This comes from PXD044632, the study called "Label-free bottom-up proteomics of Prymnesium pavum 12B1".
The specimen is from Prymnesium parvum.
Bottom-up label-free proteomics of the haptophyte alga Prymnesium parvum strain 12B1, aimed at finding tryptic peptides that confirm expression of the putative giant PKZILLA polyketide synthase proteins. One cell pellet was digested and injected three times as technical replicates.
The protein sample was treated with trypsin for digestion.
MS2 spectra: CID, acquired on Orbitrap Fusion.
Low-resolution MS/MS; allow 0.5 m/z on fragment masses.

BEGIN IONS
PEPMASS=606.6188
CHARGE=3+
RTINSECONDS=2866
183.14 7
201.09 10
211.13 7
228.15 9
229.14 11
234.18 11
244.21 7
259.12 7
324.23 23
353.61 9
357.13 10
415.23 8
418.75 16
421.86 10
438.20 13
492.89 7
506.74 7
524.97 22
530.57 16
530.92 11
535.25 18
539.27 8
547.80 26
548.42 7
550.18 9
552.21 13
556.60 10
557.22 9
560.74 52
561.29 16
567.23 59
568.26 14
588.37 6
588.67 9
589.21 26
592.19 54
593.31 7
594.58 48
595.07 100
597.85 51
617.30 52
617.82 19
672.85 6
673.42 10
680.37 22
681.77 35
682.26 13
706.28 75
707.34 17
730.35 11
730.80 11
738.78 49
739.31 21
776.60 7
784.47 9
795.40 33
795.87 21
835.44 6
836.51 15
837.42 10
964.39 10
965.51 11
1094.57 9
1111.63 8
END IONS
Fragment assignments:
201.09 a2
211.13 b2-18
229.14 b2
234.18 y2
324.23 b3-18
353.61 y7(2+)
438.20 b4-18
530.92 y14(3+)
535.25 y5
547.80 b9-18(2+)
557.22 b9(2+) or a5
560.74 y10(2+)
567.23 b5-18
592.19 y6
593.31 y6 13C
617.30 y11(2+)
672.85 y12-18(2+)
680.37 b6-18
681.77 y12(2+)
706.28 y7
707.34 y7 13C
738.78 y13(2+)
795.40 y14(2+)
835.44 y8
964.39 y9
965.51 b8-18
1094.57 b9-18
Likeliest peptide: EVLNELREENGGDESK (confidence 99%)
Monoisotopic mass: 1816.8439 Da; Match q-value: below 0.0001; Source protein: Nucleolar protein 56 (AB1Y20_023703, A0AB34JFG4); Position in protein: 429-444; Organism: Prymnesium parvum; Stretches of unproven order: E1-V2, G12-E14, S15-K16